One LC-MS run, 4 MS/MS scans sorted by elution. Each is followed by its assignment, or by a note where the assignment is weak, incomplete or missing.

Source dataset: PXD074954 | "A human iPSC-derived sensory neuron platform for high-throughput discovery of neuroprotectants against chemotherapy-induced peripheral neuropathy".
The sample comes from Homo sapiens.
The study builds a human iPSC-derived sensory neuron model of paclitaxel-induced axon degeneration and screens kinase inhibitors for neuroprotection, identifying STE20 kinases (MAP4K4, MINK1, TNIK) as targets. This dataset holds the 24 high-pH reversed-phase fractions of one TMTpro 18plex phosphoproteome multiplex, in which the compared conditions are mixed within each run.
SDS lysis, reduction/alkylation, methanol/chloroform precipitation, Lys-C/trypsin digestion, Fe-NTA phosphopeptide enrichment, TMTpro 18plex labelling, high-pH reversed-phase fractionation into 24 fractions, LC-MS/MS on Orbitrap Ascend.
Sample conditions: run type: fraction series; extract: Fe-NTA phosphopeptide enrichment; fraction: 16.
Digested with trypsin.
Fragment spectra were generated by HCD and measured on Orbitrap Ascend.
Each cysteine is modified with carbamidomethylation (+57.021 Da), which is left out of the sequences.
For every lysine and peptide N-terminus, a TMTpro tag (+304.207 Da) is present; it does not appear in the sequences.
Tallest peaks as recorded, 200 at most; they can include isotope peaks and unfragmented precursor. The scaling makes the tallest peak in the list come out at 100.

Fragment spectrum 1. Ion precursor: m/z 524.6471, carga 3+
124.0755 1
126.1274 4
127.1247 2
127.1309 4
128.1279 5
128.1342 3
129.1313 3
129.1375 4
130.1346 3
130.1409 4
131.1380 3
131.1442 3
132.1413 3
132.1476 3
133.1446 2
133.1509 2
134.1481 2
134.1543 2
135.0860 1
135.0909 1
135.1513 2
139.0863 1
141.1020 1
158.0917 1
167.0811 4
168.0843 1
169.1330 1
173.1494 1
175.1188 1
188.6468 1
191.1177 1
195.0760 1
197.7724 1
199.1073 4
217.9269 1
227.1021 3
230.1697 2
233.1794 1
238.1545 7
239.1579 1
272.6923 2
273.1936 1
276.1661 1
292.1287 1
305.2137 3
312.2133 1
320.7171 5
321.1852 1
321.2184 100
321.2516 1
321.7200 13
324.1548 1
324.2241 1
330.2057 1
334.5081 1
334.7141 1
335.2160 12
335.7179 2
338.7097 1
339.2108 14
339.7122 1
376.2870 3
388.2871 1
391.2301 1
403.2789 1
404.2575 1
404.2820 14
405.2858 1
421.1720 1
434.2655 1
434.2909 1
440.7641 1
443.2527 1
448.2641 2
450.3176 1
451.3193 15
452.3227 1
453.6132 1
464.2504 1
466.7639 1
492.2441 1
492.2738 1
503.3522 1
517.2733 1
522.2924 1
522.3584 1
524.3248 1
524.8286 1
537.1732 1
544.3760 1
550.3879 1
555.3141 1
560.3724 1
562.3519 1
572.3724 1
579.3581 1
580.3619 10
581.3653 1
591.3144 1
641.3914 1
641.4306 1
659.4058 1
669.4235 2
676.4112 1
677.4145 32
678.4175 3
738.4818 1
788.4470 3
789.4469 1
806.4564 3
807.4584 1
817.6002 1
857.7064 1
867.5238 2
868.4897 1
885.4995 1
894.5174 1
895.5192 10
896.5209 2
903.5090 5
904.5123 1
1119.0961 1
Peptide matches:
1. VVS(-h2o)PPEPEK (prob. 0.85)
Calculated mass: 1570.9216 Da | Bonds covered: 8 of 8 | Source protein: Cell cycle and apoptosis regulator protein 2 (CCAR2, Q8N163) | Observed mass: 1570.919 Da
Assignments: 451.32 y1 +K, 580.36 y2 +E, 677.41 y3 +P, 339.21 y3^2, 806.46 y4 +E, 903.51 y5 +P, 404.28 b1 +V, 503.35 b2 +V, 572.37 b3 +S(-h2o), 669.42 b4 +P, 895.52 b6 +PE, 434.29 y1-NH3, 562.35 y2-H2O, 659.41 y3-H2O, 330.21 y3-H2O^2, 788.45 y4-H2O, 885.50 y5-H2O, 443.25 y5-H2O^2, 492.27 y6-NH3^2, 376.29 a1, 544.38 a3, 641.43 a4, 867.52 a6, 139.09 internal S(-h2o)P-CO, 167.08 internal S(-h2o)P, 199.11 internal PE-CO, 227.10 internal PE, 324.15 internal PPE, 305.21 cleaved tag, 126.13 reporter, 127.12 reporter, 127.13 reporter, 128.13 reporter, 128.13 reporter, 129.13 reporter, 129.14 reporter, 130.13 reporter, 130.14 reporter, 131.14 reporter, 131.14 reporter, 132.14 reporter, 132.15 reporter, 133.14 reporter, 133.15 reporter, 134.15 reporter, 134.15 reporter, 135.15 reporter, 168.08 internal S(-h2o)P isotope, 339.71 y3^2 isotope, 405.29 b1 isotope, 452.32 y1 isotope, 581.37 y2 isotope, 678.42 y3 isotope, 789.45 y4-H2O isotope, 807.46 y4 isotope, 896.52 b6 isotope, 904.51 y5 isotope

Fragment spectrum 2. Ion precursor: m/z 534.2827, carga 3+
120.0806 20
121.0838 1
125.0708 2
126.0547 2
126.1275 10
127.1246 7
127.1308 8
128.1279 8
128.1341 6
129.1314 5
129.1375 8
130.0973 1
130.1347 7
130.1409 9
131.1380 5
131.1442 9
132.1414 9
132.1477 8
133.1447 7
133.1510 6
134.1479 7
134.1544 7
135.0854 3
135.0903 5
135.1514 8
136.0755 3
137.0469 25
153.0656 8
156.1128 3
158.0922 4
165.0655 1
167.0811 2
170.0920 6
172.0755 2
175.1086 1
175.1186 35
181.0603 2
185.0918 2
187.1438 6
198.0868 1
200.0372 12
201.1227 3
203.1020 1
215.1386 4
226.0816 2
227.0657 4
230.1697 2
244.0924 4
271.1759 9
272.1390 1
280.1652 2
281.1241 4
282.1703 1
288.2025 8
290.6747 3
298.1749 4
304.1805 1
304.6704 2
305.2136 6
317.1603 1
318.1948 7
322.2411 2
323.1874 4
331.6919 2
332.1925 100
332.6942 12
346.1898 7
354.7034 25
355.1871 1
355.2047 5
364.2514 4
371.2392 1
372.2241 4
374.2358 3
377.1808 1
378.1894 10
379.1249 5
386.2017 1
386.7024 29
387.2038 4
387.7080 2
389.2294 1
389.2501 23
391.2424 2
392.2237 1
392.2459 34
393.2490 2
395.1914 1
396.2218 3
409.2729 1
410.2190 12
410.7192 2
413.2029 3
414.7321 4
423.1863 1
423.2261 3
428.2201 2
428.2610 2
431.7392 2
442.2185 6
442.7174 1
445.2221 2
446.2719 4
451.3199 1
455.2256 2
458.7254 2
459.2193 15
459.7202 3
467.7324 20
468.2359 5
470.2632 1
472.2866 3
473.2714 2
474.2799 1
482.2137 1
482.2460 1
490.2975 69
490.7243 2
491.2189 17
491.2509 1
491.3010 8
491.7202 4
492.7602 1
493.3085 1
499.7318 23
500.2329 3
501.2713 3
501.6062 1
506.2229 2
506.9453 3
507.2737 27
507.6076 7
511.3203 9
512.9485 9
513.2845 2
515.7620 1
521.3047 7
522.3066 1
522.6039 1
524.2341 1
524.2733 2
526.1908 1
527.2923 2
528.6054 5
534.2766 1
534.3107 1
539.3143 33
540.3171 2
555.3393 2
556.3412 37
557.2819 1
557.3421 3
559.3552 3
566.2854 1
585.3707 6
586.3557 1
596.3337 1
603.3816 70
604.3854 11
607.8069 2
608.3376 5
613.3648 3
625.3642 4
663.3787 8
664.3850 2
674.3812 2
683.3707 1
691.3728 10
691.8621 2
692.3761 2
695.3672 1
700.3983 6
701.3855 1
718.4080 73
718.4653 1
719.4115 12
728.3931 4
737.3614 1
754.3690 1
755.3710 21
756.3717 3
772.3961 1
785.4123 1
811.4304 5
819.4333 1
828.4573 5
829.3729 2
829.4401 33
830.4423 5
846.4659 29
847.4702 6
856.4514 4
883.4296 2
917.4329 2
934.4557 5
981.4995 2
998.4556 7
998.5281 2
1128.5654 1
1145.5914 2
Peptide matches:
1. SFS(-h2o)M(ox)QDLTTIR (prob. 0.90)
Calculated mass: 1599.8251 Da | Bonds covered: 10 of 10 | Source protein: Receptor expression-enhancing protein 1 (REEP1, Q9H902) | Observed mass: 1599.826 Da
Assignments: 175.12 y1 +R, 288.20 y2 +I, 389.25 y3 +T, 490.30 y4 +T, 603.38 y5 +L, 718.41 y6 +D, 846.47 y7 +Q, 392.25 b1 +S, 539.31 b2 +F, 608.34 b3 +S(-h2o), 755.37 b4 +M(ox), 883.43 b5 +Q, 998.46 b6 +D, 158.09 y1-NH3, 271.18 y2-NH3, 371.24 y3-H2O, 372.22 y3-NH3, 472.29 y4-H2O, 473.27 y4-NH3, 585.37 y5-H2O, 586.36 y5-NH3, 700.40 y6-H2O, 701.39 y6-NH3, 828.46 y7-H2O, 829.44 y7-NH3, 414.73 y7-H2O^2, 998.53 y9-CH4SO, 1145.59 y10-CH4SO, 521.30 b2-H2O, 691.37 b4-CH4SO, 737.36 b4-H2O, 819.43 b5-CH4SO, 934.46 b6-CH4SO, 364.25 a1, 511.32 a2, 512.95 precursor-CH4SO^3, 528.61 precursor-NH3^3, 175.11 internal TT-CO, 185.09 internal TT-H2O, 187.14 internal LT-CO, 203.10 internal TT, 215.14 internal LT, 244.09 internal QD, 120.08 imm F, 305.21 cleaved tag, 126.13 reporter, 127.12 reporter, 127.13 reporter, 128.13 reporter, 128.13 reporter, 129.13 reporter, 129.14 reporter, 130.13 reporter, 130.14 reporter, 131.14 reporter, 131.14 reporter, 132.14 reporter, 132.15 reporter, 133.14 reporter, 133.15 reporter, 134.15 reporter, 134.15 reporter, 135.15 reporter, 121.08 imm F isotope, 393.25 b1 isotope, 513.28 precursor-CH4SO^3 isotope, 522.31 b2-H2O isotope, 540.32 b2 isotope, 604.39 y5 isotope, 692.38 b4-CH4SO isotope, 719.41 y6 isotope, 756.37 b4 isotope, 830.44 y7-NH3 isotope, 847.47 y7 isotope

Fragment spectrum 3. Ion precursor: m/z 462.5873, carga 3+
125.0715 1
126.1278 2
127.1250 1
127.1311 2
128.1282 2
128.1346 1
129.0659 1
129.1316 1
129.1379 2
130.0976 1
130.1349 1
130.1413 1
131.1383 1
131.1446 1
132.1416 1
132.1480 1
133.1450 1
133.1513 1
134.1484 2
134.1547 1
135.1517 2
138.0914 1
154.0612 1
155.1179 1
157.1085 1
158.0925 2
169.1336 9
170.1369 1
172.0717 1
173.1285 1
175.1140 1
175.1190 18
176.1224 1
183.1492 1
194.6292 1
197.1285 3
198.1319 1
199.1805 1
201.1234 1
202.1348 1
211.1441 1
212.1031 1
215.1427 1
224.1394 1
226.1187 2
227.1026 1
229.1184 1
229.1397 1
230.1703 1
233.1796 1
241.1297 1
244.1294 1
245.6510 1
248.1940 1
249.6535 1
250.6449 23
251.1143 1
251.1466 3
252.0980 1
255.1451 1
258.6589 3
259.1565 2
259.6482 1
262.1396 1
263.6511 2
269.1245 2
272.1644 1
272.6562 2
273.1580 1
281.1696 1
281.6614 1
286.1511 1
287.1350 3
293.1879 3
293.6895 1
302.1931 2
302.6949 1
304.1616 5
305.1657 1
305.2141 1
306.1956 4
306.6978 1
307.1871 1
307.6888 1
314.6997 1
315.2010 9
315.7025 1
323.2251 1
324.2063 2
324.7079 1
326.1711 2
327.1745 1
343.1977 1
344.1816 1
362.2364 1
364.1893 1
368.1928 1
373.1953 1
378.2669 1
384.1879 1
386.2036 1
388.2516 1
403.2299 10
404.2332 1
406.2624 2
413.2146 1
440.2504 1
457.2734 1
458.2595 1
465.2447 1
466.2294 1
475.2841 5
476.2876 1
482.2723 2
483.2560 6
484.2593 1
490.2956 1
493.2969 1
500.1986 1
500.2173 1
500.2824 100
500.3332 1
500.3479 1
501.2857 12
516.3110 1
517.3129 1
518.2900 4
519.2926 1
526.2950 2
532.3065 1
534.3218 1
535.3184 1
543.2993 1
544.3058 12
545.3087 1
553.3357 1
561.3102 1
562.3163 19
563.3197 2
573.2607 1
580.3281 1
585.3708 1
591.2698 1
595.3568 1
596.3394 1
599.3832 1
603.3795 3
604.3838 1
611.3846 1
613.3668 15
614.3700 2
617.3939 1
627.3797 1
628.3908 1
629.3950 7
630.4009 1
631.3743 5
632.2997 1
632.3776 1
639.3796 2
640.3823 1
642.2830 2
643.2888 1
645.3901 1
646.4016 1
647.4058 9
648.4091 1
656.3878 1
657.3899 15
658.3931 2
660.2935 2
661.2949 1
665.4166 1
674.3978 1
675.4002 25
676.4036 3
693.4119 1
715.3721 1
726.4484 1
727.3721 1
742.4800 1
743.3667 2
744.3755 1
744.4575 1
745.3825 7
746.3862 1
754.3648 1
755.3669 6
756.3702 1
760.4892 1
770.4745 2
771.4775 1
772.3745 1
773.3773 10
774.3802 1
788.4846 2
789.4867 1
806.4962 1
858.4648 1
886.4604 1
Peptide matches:
1. TS(ph)SIIPVER (prob. 0.75)
2. TSS(ph)IIPVER (prob. 0.10)
Source protein: Receptor-type tyrosine-protein phosphatase zeta (PTPRZ1, P23471) | Observed mass: 1384.740 Da
Assignments for the first candidate: 175.12 y1 +R, 304.16 y2 +E, 403.23 y3 +V, 500.28 y4 +P, 250.64 y4^2, 613.37 y5 +I, 307.19 y5^2, 726.45 y6 +I, 406.26 b1 +T, 573.26 b2 +S(ph), 660.29 b3 +S, 773.38 b4 +I, 886.46 b5 +I, 157.11 y1-H2O, 158.09 y1-NH3, 286.15 y2-H2O, 287.14 y2-NH3, 386.20 y3-NH3, 482.27 y4-H2O, 483.26 y4-NH3, 595.36 y5-H2O, 596.34 y5-NH3, 475.28 b2-H3PO4, 562.32 b3-H3PO4, 642.28 b3-H2O, 675.40 b4-H3PO4, 755.37 b4-H2O, 788.48 b5-H3PO4, 378.27 a1, 632.30 a3, 745.38 a4, 858.46 a5, 169.13 internal PV-CO, 173.13 internal SI-CO, 183.15 internal IP-CO, 197.13 internal PV, 201.12 internal SI, 211.14 internal IP, 229.12 internal VE, 326.17 internal PVE, 305.21 cleaved tag, 126.13 reporter, 127.13 reporter, 127.13 reporter, 128.13 reporter, 128.13 reporter, 129.13 reporter, 129.14 reporter, 130.13 reporter, 130.14 reporter, 131.14 reporter, 131.14 reporter, 132.14 reporter, 132.15 reporter, 133.15 reporter, 133.15 reporter, 134.15 reporter, 134.15 reporter, 135.15 reporter, 170.14 internal PV-CO isotope, 176.12 y1 isotope, 198.13 internal PV isotope, 251.15 y4^2 isotope, 305.17 y2 isotope, 307.69 y5^2 isotope, 327.17 internal PVE isotope, 404.23 y3 isotope, 476.29 b2-H3PO4 isotope, 484.26 y4-NH3 isotope, 501.29 y4 isotope, 563.32 b3-H3PO4 isotope, 614.37 y5 isotope, 643.29 b3-H2O isotope, 661.29 b3 isotope, 676.40 b4-H3PO4 isotope, 746.39 a4 isotope, 756.37 b4-H2O isotope, 774.38 b4 isotope, 789.49 b5-H3PO4 isotope

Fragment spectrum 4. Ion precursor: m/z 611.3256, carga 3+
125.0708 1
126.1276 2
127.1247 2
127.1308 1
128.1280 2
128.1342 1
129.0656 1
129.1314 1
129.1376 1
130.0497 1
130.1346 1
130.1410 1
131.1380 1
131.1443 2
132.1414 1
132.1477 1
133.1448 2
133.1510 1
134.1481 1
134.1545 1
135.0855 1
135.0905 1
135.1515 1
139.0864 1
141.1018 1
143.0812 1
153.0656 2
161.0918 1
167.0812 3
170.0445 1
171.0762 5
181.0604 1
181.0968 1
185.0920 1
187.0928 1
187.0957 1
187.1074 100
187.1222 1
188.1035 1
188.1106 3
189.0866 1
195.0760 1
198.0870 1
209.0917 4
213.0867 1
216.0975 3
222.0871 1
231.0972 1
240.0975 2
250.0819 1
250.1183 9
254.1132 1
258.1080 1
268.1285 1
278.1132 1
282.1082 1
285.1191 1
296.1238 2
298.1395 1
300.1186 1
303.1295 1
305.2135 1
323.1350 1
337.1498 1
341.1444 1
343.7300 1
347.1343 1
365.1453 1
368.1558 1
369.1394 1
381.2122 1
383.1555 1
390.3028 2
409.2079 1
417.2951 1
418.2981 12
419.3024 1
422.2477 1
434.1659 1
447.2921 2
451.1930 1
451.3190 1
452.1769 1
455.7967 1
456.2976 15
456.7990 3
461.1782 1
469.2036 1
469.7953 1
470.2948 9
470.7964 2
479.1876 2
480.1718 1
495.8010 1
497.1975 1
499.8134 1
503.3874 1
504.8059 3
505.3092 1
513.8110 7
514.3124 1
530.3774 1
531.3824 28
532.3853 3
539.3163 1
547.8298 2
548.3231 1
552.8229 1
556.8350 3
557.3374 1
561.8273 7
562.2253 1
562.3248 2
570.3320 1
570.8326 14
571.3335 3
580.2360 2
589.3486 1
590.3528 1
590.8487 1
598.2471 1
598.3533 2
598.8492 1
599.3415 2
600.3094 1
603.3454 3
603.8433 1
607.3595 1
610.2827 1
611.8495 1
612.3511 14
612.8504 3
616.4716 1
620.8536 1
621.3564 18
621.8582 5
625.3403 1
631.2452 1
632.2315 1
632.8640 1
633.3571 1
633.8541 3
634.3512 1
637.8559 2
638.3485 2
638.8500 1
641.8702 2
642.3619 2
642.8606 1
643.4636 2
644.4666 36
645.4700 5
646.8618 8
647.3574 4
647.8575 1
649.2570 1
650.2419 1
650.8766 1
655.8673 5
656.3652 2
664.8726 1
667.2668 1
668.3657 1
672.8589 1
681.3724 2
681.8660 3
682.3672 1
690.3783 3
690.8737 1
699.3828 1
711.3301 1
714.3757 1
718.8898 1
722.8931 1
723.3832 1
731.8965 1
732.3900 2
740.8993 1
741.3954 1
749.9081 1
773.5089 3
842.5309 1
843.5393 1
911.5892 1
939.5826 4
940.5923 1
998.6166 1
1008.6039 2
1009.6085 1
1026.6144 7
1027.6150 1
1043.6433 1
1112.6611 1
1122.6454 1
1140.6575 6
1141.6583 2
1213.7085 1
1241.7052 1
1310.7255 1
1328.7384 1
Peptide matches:
1. LIIES(-h2o)PSNTSSTEPA (prob. 0.85)
Calculated mass: 1830.9536 Da | Bonds covered: 11 of 14 | Source protein: Coilin (COIL, P38432) | Observed mass: 1830.955 Da
Assignments: 187.11 y2 +PA, 418.30 b1 +L, 531.38 b2 +I, 644.47 b3 +I, 773.51 b4 +E, 842.53 b5 +S(-h2o), 939.58 b6 +P, 1026.61 b7 +S, 1140.66 b8 +N, 1241.71 b9 +T, 1328.74 b10 +S, 298.14 y3-H2O, 1008.60 b7-H2O, 1122.65 b8-H2O, 1310.73 b10-H2O, 390.30 a1, 503.39 a2, 616.47 a3, 911.59 a6, 998.62 a7, 1112.66 a8, 1213.71 a9, 139.09 internal S(-h2o)P-CO, 161.09 internal TS-CO, 167.08 internal S(-h2o)P, 171.08 internal TS-H2O, 185.09 internal PS, 188.10 internal NT-CO, 189.09 internal TS, 198.09 internal NT-H2O, 213.09 internal TE-H2O, 216.10 internal NT, 231.10 internal TE, 254.11 internal S(-h2o)PS, 278.11 internal ES(-h2o)P-H2O, 285.12 internal SNT-H2O, 296.12 internal ES(-h2o)P, 303.13 internal SNT, 368.16 internal S(-h2o)PSN, 383.16 internal ES(-h2o)PS, 409.21 internal IES(-h2o)P, 305.21 cleaved tag, 126.13 reporter, 127.12 reporter, 127.13 reporter, 128.13 reporter, 128.13 reporter, 129.13 reporter, 129.14 reporter, 130.13 reporter, 130.14 reporter, 131.14 reporter, 131.14 reporter, 132.14 reporter, 132.15 reporter, 133.14 reporter, 133.15 reporter, 134.15 reporter, 134.15 reporter, 135.15 reporter, 188.11 y2 isotope, 419.30 b1 isotope, 532.39 b2 isotope, 645.47 b3 isotope, 843.54 b5 isotope, 940.59 b6 isotope, 1009.61 b7-H2O isotope, 1027.62 b7 isotope, 1141.66 b8 isotope